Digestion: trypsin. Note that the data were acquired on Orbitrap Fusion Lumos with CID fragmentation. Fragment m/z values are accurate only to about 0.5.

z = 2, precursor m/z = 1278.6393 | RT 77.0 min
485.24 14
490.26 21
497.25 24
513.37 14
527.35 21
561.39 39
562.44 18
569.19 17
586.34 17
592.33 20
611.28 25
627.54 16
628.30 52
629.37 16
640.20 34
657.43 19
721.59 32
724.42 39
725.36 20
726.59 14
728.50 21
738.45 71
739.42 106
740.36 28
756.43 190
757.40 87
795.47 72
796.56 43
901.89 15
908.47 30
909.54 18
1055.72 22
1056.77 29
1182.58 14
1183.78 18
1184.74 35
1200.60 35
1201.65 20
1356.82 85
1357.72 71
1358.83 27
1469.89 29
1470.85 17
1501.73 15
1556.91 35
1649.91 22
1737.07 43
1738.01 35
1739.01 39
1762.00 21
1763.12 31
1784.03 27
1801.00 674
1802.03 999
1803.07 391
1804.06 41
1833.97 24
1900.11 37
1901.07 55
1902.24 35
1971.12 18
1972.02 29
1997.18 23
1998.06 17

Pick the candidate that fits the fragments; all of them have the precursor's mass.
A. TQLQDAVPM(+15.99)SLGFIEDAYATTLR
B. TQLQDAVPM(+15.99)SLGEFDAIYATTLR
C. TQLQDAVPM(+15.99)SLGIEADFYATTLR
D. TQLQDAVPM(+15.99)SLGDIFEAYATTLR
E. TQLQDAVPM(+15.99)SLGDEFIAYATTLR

Choice E (TQLQDAVPM(+15.99)SLGDEFIAYATTLR). b and y ions that find a matching peak: 15 for A, 14 for B, 13 for C, 16 for D and 19 for E.

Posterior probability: 0.99
Peak labels:
y4: 490.26
y5: 561.39
y6: 724.42
y7: 795.47
y8: 908.47
y9: 1055.72
y10: 1184.74
y12: 1356.82
y13: 1469.89
y14: 1556.91
y16: 1801.00
y17: 1900.11
b5: 586.34
b6: 657.43
b7: 756.43
b11: 1200.60
b14: 1501.73
b16: 1762.00
y16-NH3: 1784.03
b7-H2O: 738.45
b7-NH3: 739.42
a7: 728.50
y5 iso1: 562.44
y6 iso1: 725.36
b7-NH3 iso1: 740.36
b7 iso1: 757.40
y7 iso1: 796.56
y8 iso1: 909.54
b11 iso1: 1201.65
y12 iso1: 1357.72
y13 iso1: 1470.85